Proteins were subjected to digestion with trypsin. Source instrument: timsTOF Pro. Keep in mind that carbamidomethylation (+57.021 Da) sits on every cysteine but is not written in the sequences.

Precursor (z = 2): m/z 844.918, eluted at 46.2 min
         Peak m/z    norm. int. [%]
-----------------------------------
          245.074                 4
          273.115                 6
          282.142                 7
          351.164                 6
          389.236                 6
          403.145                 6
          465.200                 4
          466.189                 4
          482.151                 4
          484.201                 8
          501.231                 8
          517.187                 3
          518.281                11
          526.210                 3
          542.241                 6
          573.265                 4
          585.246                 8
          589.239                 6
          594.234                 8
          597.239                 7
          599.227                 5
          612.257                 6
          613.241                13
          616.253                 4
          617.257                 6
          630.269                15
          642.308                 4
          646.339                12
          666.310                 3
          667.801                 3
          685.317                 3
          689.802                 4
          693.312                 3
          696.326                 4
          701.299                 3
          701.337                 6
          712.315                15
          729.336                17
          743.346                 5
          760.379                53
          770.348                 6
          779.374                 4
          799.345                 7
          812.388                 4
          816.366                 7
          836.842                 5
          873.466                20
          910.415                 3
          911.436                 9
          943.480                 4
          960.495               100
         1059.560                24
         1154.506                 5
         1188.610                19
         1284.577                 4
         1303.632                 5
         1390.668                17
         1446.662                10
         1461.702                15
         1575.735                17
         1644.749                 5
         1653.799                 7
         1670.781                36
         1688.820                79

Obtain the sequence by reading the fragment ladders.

The neutral mass of the precursor (m/z 844.918, 2+) is 1687.821 Da.

y ions: C-terminus first, starting mass water plus a proton (19.018):
y? 389.236: +370.218 = an open gap
y? 518.281: +129.045 = E
y? 646.339: +128.058 = Q
y? 760.379: +114.040 = N
y? 873.466: +113.087 = L/I
y? 960.495: +87.029 = S
y? 1059.560: +99.065 = V
y? 1188.610: +129.050 = E
y? 1303.632: +115.022 = D
y? 1390.668: +87.036 = S
y? 1461.702: +71.034 = A
y? 1575.735: +114.033 = N
The last y ion falls 113.09 short of MH+, which corresponds to L/I

b ions: N-terminus first, starting mass one proton (1.007):
b? 501.231: +500.224 = an open gap
b? 630.269: +129.038 = E
b? 729.336: +99.067 = V
b? 816.366: +87.030 = S

From these steps alone: LNASDEVSLNQE[gap 370.218]. Any L could be I.

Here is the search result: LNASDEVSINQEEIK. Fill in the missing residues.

370.218 = EIK (calculated 370.222)
Whole peptide: calculated 1687.826 Da, measured 1687.821.

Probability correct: 0.99
What each peak is:
mz,ion
389.236,y3
518.281,y4
646.339,y5
760.379,y6
873.466,y7
960.495,y8
1059.560,y9
1188.610,y10
1303.632,y11
1390.668,y12
1461.702,y13
1575.735,y14
501.231,b5
630.269,b6
729.336,b7
816.366,b8
743.346,y6-NH3
943.480,y8-NH3
779.374,y14-H2O 2+
282.142,b3-NH3
484.201,b5-NH3
612.257,b6-H2O
613.241,b6-NH3
712.315,b7-NH3
799.345,b8-NH3
911.436,b9-H2O
1688.820,precursor
245.074,DE internal
403.145,ASDE internal